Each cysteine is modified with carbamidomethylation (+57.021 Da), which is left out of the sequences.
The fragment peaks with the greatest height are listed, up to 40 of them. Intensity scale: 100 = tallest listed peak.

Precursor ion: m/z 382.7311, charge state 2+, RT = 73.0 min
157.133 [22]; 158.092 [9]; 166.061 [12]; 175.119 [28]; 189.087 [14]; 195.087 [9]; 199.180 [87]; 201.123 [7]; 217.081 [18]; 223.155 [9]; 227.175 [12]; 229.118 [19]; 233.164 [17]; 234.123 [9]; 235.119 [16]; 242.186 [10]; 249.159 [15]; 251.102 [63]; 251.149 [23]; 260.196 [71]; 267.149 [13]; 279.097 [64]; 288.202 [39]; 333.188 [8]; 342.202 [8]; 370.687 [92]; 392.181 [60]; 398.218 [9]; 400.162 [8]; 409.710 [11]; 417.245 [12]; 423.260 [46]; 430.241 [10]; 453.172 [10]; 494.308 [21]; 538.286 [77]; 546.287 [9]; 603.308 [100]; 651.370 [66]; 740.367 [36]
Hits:
#1 HIGGKPR, very likely
Modifications: none
Calculated monoisotopic mass: 763.4453 Da
Source protein: Acetyltransferase, GNAT family (SPO2273, Q5LR58)
Species: Ruegeria pomeroyi
Ion assignments:
y1-NH3	158.09
y1	175.12
a2	223.16
b2	251.15
Probable co-eluting peptide: FFLHGEELR, charge 3, m/z 383.20; its peaks: y2 288.20, y3 417.25, y4 546.29, y5 603.31, y6 740.37

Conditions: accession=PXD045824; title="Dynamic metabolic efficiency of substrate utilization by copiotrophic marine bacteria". Species in the dataset: Alteromonas macleodii and Ruegeria pomeroyi DSS-3. Conditions of this sample: strain: DSS-3; material: cells; medium: glucose + acetate. Proteins were proteolysed with trypsin. The spectra were recorded on Orbitrap Fusion.